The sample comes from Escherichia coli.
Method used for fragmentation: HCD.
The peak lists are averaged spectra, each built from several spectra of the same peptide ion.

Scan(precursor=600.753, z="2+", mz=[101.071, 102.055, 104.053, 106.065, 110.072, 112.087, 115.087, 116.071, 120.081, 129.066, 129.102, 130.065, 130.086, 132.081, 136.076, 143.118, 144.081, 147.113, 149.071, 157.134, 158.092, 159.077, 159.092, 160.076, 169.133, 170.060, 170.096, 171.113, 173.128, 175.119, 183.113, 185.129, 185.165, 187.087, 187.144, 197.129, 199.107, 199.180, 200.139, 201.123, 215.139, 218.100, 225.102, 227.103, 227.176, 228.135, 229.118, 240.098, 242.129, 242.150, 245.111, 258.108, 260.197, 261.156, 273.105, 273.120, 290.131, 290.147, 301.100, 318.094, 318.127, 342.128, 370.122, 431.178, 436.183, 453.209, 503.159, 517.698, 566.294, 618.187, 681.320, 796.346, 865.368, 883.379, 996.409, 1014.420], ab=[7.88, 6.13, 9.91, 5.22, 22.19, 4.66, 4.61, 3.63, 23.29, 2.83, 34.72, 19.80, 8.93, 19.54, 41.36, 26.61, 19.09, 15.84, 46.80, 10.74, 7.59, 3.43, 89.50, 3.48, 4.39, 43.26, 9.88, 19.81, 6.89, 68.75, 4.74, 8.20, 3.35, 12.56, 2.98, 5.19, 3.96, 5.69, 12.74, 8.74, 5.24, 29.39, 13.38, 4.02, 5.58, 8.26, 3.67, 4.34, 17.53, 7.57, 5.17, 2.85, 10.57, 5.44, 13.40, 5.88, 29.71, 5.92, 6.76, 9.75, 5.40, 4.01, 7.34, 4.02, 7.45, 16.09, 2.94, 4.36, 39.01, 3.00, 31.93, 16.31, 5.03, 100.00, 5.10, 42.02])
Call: WMSDDLYDR, probability 99%
Modifications: none
Monoisotopic mass: 1199.4917 Da
Matched intensity: 49%
Protein: Uncharacterized protein YcjY (ycjY, P76049)
Organism: Escherichia coli
Order taken from the database: none
Peak identities:
  104.053 imm(M)
  112.087 imm(R-NH3)
  136.076 imm(Y)
  158.092 y1-NH3
  159.092 imm(W)
  175.119 y1
  201.123 int. DL-CO
  229.118 int. DL
  273.120 y2-NH3
  290.131 a2
  290.147 y2
  318.094 int. SDD
  318.127 b2
  431.178 int. SDDL
  436.183 y3-NH3
  453.209 y3
  566.294 y4
  681.320 y5
  796.346 y6
  865.368 y7-H2O
  883.379 y7
  996.409 y8-H2O
  1014.420 y8